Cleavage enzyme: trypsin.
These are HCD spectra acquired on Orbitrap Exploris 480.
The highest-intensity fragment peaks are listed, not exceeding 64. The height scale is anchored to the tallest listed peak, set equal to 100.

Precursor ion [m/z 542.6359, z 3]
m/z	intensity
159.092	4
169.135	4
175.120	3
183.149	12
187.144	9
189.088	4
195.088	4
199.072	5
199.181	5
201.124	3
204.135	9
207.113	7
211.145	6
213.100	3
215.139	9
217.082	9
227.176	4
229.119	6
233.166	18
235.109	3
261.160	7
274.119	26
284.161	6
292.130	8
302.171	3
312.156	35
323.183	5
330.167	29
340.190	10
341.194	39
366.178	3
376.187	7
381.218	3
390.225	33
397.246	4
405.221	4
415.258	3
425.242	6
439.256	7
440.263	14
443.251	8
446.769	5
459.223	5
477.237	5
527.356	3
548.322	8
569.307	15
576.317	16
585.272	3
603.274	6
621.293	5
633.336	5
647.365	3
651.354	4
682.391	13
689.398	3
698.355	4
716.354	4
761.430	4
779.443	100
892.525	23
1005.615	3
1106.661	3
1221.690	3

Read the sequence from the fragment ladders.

The precursor at m/z 542.6359, charge 3+, has a neutral mass of 1624.886 Da.

y ladder from the C-terminus, baseline water + proton = 19.018:
y2 204.135: +185.117 = possibly G + K (order not shown)
y3 341.194: +137.059 = H
y4 440.263: +99.069 = V
y5 569.307: +129.044 = E
y6 682.391: +113.084 = L/I
y7 779.443: +97.052 = P
y8 892.525: +113.082 = L/I
y9 1005.615: +113.090 = L/I
y10 1106.661: +101.046 = T
y11 1221.690: +115.029 = D
Intact peptide (MH+) less the final y ion: 404.20 = a gap (residues unknown)

For the b series, read from the N-terminus and start from a proton (1.007):
b? 292.130: +291.123 = possibly Q + Y (order not shown)
b? 621.293: +329.163 = a gap (residues unknown)

Across the two ladders, b 292.130 to the complement of y 1221.690: 113.08 = L/I

Putting the steps together: <gap 291.123>LDTLLPLEVH<gap 185.117>. This is not a full sequence. I and L are not distinguished.

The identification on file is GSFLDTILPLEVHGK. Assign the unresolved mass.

291.123 = GSF (calculated 291.122)
185.117 = GK (calculated 185.116)
Whole peptide: calculated 1624.882 Da, measured 1624.886.

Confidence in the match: high
Assigned peaks:
183.149,int(LP-CO)
187.144,int(TI-CO)
189.088,int(DT-CO)
195.088,int(HG)
199.072,int(DT-H2O)
199.181,int(IL-CO)
201.124,int(LD-CO)
204.135,y2
207.113,int(SF-CO)
211.145,int(LP)
215.139,int(TI)
217.082,int(DT)
227.176,int(IL)
229.119,int(LD)
233.166,int(FL-CO)
235.109,int(SF)
261.160,int(FL)
274.119,b3-H2O
292.130,b3
312.156,int(LDT-H2O)
323.183,y3-H2O
330.167,int(LDT)
340.190,int(PLE)
341.194,y3
366.178,int(EVH)
376.187,int(FLD)
381.218,y7-H2O++
390.225,y7++
439.256,int(PLEV)
440.263,y4
443.251,int(LDTI)
446.769,y8++
477.237,int(FLDT)
569.307,y5
576.317,int(PLEVH)
603.274,b6-H2O
621.293,b6
633.336,int(PLEVHG)
682.391,y6
761.430,y7-H2O
779.443,y7
892.525,y8
1005.615,y9
1106.661,y10
1221.690,y11